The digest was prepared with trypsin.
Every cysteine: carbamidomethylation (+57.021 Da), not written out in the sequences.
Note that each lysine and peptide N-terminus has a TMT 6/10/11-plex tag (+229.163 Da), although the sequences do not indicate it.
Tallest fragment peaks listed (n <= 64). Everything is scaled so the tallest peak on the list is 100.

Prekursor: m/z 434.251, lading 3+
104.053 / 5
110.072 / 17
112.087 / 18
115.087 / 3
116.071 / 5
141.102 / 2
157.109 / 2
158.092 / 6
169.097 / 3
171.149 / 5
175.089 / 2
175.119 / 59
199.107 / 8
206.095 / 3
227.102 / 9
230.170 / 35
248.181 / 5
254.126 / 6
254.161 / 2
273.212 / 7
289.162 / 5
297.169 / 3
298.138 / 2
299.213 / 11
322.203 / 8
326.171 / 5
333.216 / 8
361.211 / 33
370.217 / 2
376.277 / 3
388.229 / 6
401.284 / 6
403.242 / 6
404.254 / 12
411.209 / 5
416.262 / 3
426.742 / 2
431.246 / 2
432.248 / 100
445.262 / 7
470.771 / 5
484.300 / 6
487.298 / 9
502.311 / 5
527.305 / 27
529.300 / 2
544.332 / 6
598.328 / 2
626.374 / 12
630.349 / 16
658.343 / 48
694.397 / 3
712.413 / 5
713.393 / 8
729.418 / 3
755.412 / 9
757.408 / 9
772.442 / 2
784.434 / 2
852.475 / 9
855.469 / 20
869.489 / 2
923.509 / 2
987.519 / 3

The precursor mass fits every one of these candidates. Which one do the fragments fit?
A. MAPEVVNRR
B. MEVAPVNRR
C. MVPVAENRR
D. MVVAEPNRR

A fits best. How many b and y ions match? 12 for A, 7 for B, 4 for C and 4 for D.

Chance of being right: 99%
Peaks accounted for: {"y1": 175.12, "y3": 445.26, "y4": 544.33, "y5²⁺": 322.20, "y6": 772.44, "y7": 869.49, "y8²⁺": 470.77, "b1": 361.21, "b2": 432.25, "b3": 529.30, "b4": 658.34, "b5": 757.41, "y1-H2O": 157.11, "y1-NH3": 158.09, "y4-NH3": 527.31, "y5-NH3": 626.37, "y6-NH3": 755.41, "y7-NH3": 852.48, "y7-NH3²⁺": 426.74, "y8-NH3": 923.51, "a1": 333.22, "a2": 404.25, "a4": 630.35, "a5": 729.42, "internal AP-CO": 141.10, "internal AP": 169.10, "internal PE-CO": 199.11, "internal PE": 227.10, "internal APE": 298.14, "internal PEV": 326.17, "internal VNR": 370.22, "M immonium": 104.05, "R-NH3 immonium": 112.09, "cleaved tag": 230.17}